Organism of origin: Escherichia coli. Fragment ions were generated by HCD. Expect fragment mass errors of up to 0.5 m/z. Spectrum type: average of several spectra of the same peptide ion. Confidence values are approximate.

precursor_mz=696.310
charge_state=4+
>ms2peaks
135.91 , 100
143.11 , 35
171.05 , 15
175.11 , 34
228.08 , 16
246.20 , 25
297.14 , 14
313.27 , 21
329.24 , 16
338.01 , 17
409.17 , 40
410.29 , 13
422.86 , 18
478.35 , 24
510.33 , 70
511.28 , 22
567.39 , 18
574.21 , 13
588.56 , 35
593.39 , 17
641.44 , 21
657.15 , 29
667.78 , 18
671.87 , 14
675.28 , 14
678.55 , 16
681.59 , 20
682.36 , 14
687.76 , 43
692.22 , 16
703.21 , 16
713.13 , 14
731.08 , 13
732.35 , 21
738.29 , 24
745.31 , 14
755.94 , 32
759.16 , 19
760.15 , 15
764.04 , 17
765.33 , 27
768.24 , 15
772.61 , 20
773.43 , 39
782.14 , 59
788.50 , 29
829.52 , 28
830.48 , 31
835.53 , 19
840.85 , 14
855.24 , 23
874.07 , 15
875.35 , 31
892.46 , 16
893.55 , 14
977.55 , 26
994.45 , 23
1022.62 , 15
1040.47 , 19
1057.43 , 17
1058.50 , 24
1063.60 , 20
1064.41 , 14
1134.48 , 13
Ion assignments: 175.11 (y1), 246.20 (y2), 409.17 (y3), 510.33 (y4), 657.15 (y5), 329.24 (y5^2+), 829.52 (y7), 1057.43 (y10), 171.05 (b2), 228.08 (b3), 478.35 (b5), 641.44 (b6), 788.50 (b7), 875.35 (b8), 588.56 (b11^2+), 681.59 (b13^2+), 738.29 (b14^2+), 782.14 (b15^2+), 977.55 (b19^2+), 1063.60 (b21^2+), 1040.47 (y10-17), 143.11 (a2), 313.27 (a4), 692.22 (p-18^4+), 135.91 (immonium Y), 410.29 (y3 13C), 511.28 (y4 13C)
Assignment: AVGLHYFSKGN(deam)GENSYGGNGDM(ox)TYAR (confidence 0.90); else AVGLHYFSKGNGEN(deam)SYGGNGDM(ox)TYAR (confidence 0.05)
Modifications: deamidation on N11 and oxidation on M22
Formula: C119H172N34O42S
Monoisotopic mass: 2781.2089 Da
Intensity explained: 54%
From protein: Outer membrane porin F (ompF, P02931)
Taxon: Escherichia coli